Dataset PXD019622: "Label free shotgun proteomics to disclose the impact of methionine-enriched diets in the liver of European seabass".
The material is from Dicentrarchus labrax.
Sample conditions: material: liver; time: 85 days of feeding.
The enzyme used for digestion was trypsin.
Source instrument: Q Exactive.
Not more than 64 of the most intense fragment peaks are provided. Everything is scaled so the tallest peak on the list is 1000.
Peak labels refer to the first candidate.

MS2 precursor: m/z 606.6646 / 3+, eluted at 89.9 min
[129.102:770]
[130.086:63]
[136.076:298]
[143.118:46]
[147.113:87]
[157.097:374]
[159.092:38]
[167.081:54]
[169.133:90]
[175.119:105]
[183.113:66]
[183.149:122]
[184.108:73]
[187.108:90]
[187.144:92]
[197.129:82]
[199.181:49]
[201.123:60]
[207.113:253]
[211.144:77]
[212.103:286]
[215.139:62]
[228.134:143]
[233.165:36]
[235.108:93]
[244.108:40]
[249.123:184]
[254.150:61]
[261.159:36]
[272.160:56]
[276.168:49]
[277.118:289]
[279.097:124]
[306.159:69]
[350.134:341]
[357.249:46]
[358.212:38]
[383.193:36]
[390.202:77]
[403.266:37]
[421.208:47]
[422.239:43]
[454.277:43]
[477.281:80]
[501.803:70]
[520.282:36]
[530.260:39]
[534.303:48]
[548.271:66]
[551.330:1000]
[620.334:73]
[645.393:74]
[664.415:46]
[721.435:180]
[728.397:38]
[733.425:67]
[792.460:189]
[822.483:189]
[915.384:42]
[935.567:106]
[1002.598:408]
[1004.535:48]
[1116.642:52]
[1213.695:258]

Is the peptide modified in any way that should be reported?
None.

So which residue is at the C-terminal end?
Lysine, symbol K.

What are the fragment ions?
129.102 is a2, 130.086 is y1-NH3, 136.076 is immonium Y, 147.113 is y1, 157.097 is b2, 228.134 is b3, 350.134 is internal AYD, 358.212 is internal PIF, 390.202 is internal FLE, 403.266 is y3, 422.239 is internal PNPI, 501.803 is y8^2, 645.393 is y5, 728.397 is internal PIFLEQ, 792.460 is y6, 1002.598 is y8, 1116.642 is y9, 1213.695 is y10

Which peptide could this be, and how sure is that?
1) GVAYDVPNPIFLEQKK, probability 0.99

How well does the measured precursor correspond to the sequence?
We calculate m/z 606.6647, so the error is -0.2 ppm.